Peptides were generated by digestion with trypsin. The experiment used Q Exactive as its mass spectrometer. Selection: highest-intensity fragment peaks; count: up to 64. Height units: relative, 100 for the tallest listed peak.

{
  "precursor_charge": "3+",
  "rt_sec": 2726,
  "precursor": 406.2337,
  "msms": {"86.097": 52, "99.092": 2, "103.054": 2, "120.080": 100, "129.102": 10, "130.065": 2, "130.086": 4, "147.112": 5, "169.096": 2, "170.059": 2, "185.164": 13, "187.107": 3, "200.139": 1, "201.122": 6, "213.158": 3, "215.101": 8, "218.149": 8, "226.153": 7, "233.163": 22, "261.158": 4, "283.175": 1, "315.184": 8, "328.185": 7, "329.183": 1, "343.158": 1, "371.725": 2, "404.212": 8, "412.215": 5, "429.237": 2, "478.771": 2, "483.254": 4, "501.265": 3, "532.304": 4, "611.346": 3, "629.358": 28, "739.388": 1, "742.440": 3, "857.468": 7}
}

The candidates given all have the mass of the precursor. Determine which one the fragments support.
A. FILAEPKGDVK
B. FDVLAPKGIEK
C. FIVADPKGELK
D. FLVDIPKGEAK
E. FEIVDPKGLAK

FLVDIPKGEAK (D). Ion matches (b and y): 3 for A, 3 for B, 5 for C, 12 for D and 2 for E.

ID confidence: confident, 99%
Annotated peaks:
m/z 86.097: immonium L/I
m/z 120.080: immonium F
m/z 129.102: y(1)-H2O
m/z 130.086: y(1)-NH3
m/z 147.112: y(1)
m/z 185.164: internal LV-CO
m/z 187.107: internal VD-CO
m/z 200.139: y(2)-H2O
m/z 201.122: y(2)-NH3
m/z 213.158: internal LV
m/z 215.101: internal VD
m/z 218.149: y(2)
m/z 226.153: internal PK
m/z 233.163: a(2)
m/z 261.158: b(2)
m/z 283.175: internal PKG
m/z 315.184: y(6)++
m/z 328.185: internal LVD
m/z 329.183: y(3)-H2O
m/z 371.725: y(7)++
m/z 404.212: y(4)
m/z 412.215: internal PKGE
m/z 429.237: y(8)++
m/z 478.771: y(9)++
m/z 483.254: internal PKGEA
m/z 532.304: y(5)
m/z 611.346: y(6)-H2O
m/z 629.358: y(6)
m/z 742.440: y(7)
m/z 857.468: y(8)